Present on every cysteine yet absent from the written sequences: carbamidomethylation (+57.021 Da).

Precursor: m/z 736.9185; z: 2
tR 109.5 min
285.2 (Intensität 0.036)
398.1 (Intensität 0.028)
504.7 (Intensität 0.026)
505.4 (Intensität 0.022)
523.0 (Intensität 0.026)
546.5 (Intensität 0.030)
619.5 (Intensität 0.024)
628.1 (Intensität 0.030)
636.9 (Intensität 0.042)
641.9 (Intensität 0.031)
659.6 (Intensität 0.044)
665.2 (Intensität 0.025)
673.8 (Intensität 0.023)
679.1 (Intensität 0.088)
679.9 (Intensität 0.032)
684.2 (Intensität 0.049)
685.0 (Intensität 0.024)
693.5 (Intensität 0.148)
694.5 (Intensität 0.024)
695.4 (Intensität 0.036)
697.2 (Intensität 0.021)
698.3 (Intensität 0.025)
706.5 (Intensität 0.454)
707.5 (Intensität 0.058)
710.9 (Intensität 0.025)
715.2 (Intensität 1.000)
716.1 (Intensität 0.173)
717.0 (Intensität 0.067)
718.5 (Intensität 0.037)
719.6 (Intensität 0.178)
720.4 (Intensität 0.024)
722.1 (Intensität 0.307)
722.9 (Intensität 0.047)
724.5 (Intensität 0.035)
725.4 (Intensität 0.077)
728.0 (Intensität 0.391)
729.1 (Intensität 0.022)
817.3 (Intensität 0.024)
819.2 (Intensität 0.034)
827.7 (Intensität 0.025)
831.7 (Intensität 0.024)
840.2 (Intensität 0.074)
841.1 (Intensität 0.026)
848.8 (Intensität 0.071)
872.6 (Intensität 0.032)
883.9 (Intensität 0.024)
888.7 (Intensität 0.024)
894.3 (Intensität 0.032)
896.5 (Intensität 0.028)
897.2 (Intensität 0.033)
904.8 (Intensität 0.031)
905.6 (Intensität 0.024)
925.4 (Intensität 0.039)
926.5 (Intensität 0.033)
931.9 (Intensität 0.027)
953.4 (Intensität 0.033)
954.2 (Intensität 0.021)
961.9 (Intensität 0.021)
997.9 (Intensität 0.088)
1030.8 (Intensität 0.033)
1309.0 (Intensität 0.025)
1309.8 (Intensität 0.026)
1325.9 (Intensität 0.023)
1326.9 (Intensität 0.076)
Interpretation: SLLESANVLDKIK(+43.01)
Match confidence: uncertain, 50%
Not ruled out: SLLESANVLDK(+43.01)IK (outside chance, 25%)
Neutral mass: 1471.822 Da
Identified fragments, assuming the first: 285.2 [y2-H2O]; 546.5 [y4]; 659.6 [y5]; 693.5 [y12++]; 698.3 [b7-NH3]; 715.2 [b7]; 716.1 [b7 isotope]; 728.0 [precursor-H2O++]; 872.6 [y7]

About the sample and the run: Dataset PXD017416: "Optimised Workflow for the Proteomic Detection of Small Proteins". The material is from Bacillus subtilis subsp. subtilis str. 168. Conditions of this sample: strain: 168 trp+; material: cells; extract: Lys-C digest; method: LTQ Orbitrap Elite, CID. The experiment used CID for fragmentation. MS2 resolution: low (0.5 m/z tolerance).